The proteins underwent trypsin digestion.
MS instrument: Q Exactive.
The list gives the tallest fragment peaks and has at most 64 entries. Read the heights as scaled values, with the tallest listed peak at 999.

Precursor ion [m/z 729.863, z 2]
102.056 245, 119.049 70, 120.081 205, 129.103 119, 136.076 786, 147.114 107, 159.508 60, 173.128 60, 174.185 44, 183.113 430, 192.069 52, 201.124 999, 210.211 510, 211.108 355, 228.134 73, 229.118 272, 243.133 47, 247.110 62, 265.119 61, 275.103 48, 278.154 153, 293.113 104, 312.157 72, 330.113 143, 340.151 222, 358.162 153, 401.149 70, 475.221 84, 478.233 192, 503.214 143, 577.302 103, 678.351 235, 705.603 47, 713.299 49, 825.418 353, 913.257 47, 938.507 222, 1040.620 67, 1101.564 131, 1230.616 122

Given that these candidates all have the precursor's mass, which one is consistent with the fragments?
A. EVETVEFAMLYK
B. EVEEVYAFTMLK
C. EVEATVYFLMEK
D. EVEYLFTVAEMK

D - EVEYLFTVAEMK. b and y ions matched to peaks: 5 for A, 5 for B, 5 for C and 11 for D.

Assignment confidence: 99%
Peak identities: 102.056 [a1+]; 120.081 [imm F]; 129.103 [y1-H2O+]; 136.076 [imm Y]; 147.114 [y1+]; 201.124 [a2+]; 211.108 [b2-H2O+]; 229.118 [b2+]; 265.119 [int EY-CO]; 275.103 [int EY-H2O]; 278.154 [y2+]; 293.113 [int EY]; 340.151 [b3-H2O+]; 358.162 [b3+]; 478.233 [y4+]; 503.214 [b4-H2O+]; 577.302 [y5+]; 678.351 [y6+]; 825.418 [y7+]; 938.507 [y8+]; 1101.564 [y9+]; 1230.616 [y10+]